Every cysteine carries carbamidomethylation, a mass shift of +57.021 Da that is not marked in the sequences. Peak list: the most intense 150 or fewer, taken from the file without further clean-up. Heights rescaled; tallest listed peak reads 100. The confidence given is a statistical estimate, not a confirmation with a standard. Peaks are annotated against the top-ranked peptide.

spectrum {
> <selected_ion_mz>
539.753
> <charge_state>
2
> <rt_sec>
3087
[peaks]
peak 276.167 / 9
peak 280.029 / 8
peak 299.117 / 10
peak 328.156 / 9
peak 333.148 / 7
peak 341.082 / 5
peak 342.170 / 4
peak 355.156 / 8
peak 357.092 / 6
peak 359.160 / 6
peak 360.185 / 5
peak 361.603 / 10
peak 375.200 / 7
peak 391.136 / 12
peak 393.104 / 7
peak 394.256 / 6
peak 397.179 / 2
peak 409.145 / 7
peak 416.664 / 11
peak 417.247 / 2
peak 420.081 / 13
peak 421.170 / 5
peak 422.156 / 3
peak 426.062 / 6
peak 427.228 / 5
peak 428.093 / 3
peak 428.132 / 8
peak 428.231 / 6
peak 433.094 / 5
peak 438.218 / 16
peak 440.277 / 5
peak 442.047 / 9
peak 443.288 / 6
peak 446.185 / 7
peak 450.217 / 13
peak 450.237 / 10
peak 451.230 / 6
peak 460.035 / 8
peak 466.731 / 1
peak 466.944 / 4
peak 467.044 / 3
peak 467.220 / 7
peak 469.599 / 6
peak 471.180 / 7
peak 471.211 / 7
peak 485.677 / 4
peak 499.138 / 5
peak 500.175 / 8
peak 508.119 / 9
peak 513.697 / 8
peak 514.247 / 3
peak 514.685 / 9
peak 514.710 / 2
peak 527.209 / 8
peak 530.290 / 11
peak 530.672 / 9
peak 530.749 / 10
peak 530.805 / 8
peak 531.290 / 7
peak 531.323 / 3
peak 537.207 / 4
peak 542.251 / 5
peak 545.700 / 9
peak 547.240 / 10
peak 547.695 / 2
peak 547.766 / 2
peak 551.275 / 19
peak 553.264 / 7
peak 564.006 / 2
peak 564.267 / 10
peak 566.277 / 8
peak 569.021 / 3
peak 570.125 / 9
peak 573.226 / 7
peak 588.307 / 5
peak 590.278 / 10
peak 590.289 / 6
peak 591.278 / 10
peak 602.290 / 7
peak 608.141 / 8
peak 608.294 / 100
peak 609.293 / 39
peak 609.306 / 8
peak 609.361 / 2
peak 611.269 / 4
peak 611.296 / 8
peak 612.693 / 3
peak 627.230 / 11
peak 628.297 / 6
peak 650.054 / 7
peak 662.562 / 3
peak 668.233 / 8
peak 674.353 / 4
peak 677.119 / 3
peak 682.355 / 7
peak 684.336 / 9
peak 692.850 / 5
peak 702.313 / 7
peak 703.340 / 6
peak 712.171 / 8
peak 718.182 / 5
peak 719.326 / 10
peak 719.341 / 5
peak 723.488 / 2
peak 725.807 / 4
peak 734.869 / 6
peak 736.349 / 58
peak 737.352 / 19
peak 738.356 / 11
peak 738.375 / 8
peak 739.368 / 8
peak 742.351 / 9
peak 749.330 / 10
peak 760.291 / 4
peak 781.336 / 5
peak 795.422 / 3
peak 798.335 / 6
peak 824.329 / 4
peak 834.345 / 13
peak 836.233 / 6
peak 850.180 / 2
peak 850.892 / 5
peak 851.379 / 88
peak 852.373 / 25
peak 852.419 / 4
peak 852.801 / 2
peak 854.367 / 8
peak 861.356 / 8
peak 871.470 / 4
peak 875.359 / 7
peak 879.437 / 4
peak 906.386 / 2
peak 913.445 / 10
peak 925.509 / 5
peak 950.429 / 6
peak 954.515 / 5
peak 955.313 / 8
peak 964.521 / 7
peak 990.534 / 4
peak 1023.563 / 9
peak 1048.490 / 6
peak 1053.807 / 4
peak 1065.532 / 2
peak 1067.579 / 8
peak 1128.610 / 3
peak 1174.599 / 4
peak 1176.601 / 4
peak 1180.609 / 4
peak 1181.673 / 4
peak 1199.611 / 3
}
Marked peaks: 608.294 (y6) | 851.379 (y8) | 736.349 (y7) | 609.293 (y6 13C) | 551.275 (y5) | 737.352 (y7 13C) | 834.345 (y8-NH3) | 738.356 (y7 13C2) | 591.278 (y6-NH3) | 530.749 (parent-H2O++) | 719.326 (y7-NH3) | 450.237 (y4) | 276.167 (y2) | 467.220 (y9-NH3++) | 471.211 (b5) | 950.429 (y9) | 590.289 (y6-H2O) | 611.269 (b7-H2O) | 466.731 (y9-H2O++)
Suggested sequence: GAVDQGTSSTR 99%
Modifications: none; Molecular formula: C41H71N15O19; Share of listed intensity explained: 34%; Bonds covered: 7 of 10; Neutral mass: 1077.491 Da; Cleavage: one end was not made by the enzyme; Residues whose order the peaks leave open: G1-A2, T10-R11

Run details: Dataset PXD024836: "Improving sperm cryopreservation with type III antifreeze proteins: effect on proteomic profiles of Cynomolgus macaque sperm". Digestion protease: trypsin. Spectra were acquired on timsTOF Pro.